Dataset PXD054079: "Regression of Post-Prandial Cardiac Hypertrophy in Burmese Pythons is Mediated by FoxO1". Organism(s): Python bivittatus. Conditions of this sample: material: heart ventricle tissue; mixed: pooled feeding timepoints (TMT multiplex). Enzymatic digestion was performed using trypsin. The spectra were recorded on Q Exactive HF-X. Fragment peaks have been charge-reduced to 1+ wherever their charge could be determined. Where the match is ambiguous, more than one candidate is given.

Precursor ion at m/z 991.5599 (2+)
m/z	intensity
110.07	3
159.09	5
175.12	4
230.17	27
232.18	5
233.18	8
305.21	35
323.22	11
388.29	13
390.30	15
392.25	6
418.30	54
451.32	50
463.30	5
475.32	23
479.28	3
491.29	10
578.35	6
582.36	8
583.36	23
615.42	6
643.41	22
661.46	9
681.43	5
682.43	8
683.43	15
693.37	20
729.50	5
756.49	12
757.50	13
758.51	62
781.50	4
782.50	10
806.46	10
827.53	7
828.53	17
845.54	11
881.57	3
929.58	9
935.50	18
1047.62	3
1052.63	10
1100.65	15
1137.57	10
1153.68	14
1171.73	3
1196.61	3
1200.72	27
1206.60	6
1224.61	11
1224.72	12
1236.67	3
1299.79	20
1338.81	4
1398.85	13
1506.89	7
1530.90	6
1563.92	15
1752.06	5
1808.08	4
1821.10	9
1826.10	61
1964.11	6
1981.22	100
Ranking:
1. (+304.21)-SSVDLEW(+15.99)SPPLK(+304.21) 0.90
Formula: C78[13C]14H146N16[15N]4O27
Monoisotopic mass: 1981.1017 Da
Error: +1.8 ppm
Matched intensity: 29%
Backbone bonds with an ion: 10 of 11
Organism: Python bivittatus
Precursor neutral mass: 1981.105 Da
Residues the ladder does not order: P10-L11
What each peak is: y4 at 758.51, y1 at 451.32, cleaved tag at 305.21, b4 at 693.37, b6 at 935.50, b8 at 1224.61, y5 at 845.54, b5 at 806.46, b7 at 1137.57, y3 at 661.46, y5-H2O at 827.53, b3 at 578.35, b1 at 392.25, b8-H2O at 1206.60, immonium W at 159.09, b2 at 479.28, y6 at 1047.62, a8 at 1196.61